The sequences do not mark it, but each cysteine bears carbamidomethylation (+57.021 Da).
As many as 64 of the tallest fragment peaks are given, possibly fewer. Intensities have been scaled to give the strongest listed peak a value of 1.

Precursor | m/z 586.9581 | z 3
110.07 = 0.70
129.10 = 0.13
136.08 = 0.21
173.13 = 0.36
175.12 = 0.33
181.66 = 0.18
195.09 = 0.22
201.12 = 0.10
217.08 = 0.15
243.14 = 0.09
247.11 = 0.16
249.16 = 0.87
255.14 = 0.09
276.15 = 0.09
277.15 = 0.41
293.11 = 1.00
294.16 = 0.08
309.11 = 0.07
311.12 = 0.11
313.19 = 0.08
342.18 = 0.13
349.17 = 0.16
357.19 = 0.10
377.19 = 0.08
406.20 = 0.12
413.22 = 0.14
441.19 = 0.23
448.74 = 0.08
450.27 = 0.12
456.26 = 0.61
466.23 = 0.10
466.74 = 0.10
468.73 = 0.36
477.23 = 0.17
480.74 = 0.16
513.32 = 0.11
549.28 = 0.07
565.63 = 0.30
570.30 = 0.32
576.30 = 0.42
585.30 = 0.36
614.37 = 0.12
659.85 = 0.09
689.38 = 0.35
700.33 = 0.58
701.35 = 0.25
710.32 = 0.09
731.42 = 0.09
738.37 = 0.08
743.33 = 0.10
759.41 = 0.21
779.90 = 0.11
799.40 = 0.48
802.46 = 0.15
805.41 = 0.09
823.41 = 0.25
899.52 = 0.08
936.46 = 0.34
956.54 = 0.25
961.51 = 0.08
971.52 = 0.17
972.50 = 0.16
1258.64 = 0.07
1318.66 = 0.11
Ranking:
- HGVM[Oxidation]PATLHVDEPSPR - almost certain
Theoretical neutral mass: 1757.8519 Da
Mass error: +0.3 ppm
Cleavages seen: 10 of 15
Organism: Mycobacterium tuberculosis
Residues the ladder does not order: H1-G2, P5-T7, P13-P15
Ions assigned: immonium H at 110.07; y4 at 456.26; y6 at 700.33; y7 at 799.40; y5 at 585.30; y8^2 at 468.73; y8 at 936.46; y1 at 175.12; parent-CH4SO^3 at 565.63; b8 at 823.41; b4 at 441.19; b2 at 195.09; b8-CH4SO at 759.41; b9^2 at 480.74; y3-NH3 at 342.18; b7 at 710.32; y2-NH3 at 255.14; b8-H2O at 805.41; b3-H2O at 276.15; y12^2 at 659.85; b4-CH4SO at 377.19; b3 at 294.16
Another precursor seems to contribute: TDGPLIVQSDK, 2+, precursor 586.81. Ions: b2 at 217.08; y3 at 349.17; y4 at 477.23; y5 at 576.30; y6 at 689.38; y8 at 899.52; y9 at 956.54

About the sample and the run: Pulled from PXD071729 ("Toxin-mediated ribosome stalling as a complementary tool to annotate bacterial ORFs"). Sample organism: Mycobacterium tuberculosis H37Rv. The peptides come from proteins digested with trypsin. Tandem mass spectra were obtained on Orbitrap Eclipse.